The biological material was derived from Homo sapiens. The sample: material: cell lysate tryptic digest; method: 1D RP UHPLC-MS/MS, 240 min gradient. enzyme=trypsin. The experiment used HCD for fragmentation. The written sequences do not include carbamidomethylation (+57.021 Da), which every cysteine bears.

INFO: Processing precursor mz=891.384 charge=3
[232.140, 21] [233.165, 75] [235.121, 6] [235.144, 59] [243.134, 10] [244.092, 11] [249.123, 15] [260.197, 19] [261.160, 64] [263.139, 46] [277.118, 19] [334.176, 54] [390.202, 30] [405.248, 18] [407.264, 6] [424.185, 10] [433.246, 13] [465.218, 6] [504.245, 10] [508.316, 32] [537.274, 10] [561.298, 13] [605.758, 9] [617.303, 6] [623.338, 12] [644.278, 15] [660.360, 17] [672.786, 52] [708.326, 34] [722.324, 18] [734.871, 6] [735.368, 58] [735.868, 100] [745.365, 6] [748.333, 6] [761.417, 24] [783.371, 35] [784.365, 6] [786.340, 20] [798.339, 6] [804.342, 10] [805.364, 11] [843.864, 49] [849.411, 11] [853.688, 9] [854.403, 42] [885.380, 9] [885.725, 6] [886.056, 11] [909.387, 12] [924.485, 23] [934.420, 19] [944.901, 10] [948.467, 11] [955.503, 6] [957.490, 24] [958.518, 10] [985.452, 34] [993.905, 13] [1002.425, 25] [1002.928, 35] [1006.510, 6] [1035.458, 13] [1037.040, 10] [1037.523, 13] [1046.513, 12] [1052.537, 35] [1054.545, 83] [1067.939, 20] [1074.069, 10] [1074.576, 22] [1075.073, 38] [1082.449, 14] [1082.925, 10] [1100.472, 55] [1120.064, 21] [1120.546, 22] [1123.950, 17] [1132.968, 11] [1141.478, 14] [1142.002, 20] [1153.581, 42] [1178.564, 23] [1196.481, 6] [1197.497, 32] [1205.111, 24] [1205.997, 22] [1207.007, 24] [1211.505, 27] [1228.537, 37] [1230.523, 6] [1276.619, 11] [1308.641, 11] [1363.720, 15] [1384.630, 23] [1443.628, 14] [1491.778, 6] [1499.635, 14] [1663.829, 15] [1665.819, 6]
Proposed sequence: LFEFMHETHDGVQDMACDTFIK isolated at M+1
How sure: highly likely
Molecular formula: C117H171N29O37S3
Matched intensity: 48%
Backbone bonds with an ion: 19 of 21
Protein: Exportin-1 (XPO1, O14980)
Order not shown by the fragments: L1-F2, I21-K22
Explained peaks: {"233.165": "a2", "261.160": "b2", "1100.472": "y9", "672.786": "b11 2+", "843.864": "b14 2+", "854.403": "y7", "1228.537": "y10", "1002.928": "y17 2+ M+1", "783.371": "y6", "985.452": "y8", "508.316": "y4", "1197.497": "b20-H2O 2+", "390.202": "b3", "1211.505": "y10-NH3", "1002.425": "y17 2+", "1384.630": "y12", "1205.997": "y20 2+", "786.340": "b13 2+", "1067.939": "y18 2+", "277.118": "internal-FE", "934.420": "b7", "260.197": "y2", "722.324": "b12 2+", "1123.950": "b19-H2O 2+", "644.278": "b10 2+", "249.123": "internal-TF", "1082.449": "b18 2+", "1443.628": "b12", "1141.478": "y19 2+", "1499.635": "y13", "1035.458": "b8", "993.905": "y17-NH3 2+", "909.387": "b15 2+", "623.338": "y5", "805.364": "b6", "244.092": "internal-QD", "1132.968": "b19 2+", "944.901": "b16 2+", "537.274": "b4", "424.185": "internal-FEF", "804.342": "y20 3+", "605.758": "y10-H2O 2+", "885.380": "prec-NH3 3+", "407.264": "y3"}